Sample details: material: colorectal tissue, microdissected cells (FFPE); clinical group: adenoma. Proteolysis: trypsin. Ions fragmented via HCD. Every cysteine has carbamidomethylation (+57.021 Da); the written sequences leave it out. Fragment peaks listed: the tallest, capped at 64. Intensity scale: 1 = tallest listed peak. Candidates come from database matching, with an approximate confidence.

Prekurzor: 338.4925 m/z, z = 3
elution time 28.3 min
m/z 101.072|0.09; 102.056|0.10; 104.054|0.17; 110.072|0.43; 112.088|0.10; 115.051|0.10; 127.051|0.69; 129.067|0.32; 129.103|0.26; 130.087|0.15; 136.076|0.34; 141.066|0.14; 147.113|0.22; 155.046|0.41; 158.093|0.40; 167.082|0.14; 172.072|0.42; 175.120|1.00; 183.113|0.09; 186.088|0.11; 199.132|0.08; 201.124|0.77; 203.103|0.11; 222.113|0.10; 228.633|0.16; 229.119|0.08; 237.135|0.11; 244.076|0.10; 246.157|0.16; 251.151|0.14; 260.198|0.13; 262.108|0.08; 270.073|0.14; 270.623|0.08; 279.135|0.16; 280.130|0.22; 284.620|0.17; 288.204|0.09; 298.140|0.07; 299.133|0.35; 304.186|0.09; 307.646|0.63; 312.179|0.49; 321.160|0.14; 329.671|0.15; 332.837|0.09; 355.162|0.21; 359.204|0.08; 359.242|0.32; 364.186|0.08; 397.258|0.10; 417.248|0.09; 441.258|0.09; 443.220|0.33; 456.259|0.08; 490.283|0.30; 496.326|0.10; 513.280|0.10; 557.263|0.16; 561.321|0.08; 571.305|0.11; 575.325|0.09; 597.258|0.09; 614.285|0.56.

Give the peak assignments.
y1 +R: 175.120
y2 +H: 312.179
y3 +M: 443.220
y3++: 222.113
y4 +N: 557.263
y4++: 279.135
y5 +G: 614.285
y5++: 307.646
y6++ +L: 364.186
b2 +GN: 172.072
y1-NH3: 158.093
y4-NH3++: 270.623
y5-NH3: 597.258
y5-NH3++: 299.133
b2-NH3: 155.046
b3-NH3: 270.073
int(DL-CO): 201.124
int(DL): 229.119
imm. M: 104.054
imm. H: 110.072
imm. R-NH3: 112.088

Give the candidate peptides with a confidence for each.
GNDLGNMHR 0.99

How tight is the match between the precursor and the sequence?
Theoretical m/z = 338.4909, thus error = +4.7 ppm.

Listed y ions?
y1, y2, y3, y4, y5 and y6.

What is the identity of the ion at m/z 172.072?
The m/z 172.072 peak is b2, meaning the first 2 residues (GN), charge 1+.